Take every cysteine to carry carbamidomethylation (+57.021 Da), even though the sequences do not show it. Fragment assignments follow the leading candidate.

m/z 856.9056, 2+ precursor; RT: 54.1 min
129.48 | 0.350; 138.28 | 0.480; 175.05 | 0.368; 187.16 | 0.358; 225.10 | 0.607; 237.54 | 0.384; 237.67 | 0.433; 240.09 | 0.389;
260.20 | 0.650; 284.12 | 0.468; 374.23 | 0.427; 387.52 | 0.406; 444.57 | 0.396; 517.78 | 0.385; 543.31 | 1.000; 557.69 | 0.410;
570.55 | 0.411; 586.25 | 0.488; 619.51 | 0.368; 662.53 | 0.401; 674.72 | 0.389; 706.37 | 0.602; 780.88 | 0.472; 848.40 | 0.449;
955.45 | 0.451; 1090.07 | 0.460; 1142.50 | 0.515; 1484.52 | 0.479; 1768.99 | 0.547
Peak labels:
260.20,y2 +LK
543.31,y5 +PAD
706.37,y6 +Y
225.10,b2 +HS
848.40,precursor-17^2
284.12,int(PAD)
Peptide: HSSSVADHWYPADLK (prob. 0.90)
Calculated monoisotopic mass: 1711.7954 Da
Mass error: +0.7 ppm
Bond coverage: 4 of 14
Residues whose order the peaks leave open: H1-S2, S3-W9, P11-D13, L14-K15

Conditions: The sample material stems from Sparus aurata. Liver proteins extracted in urea/thiourea/CHAPS, cleaned up, SP3 digestion with Trypsin/LysC; 500 ng peptides on nanoLC (50 cm C18 EASY-Spray) coupled to Q Exactive, positive-mode DDA top-10 HCD, label-free. Conditions of this sample: material: liver; trial: hypoxia; time: 48 h. Digestion of the proteins employed trypsin. Mass spectrometer used: Q Exactive.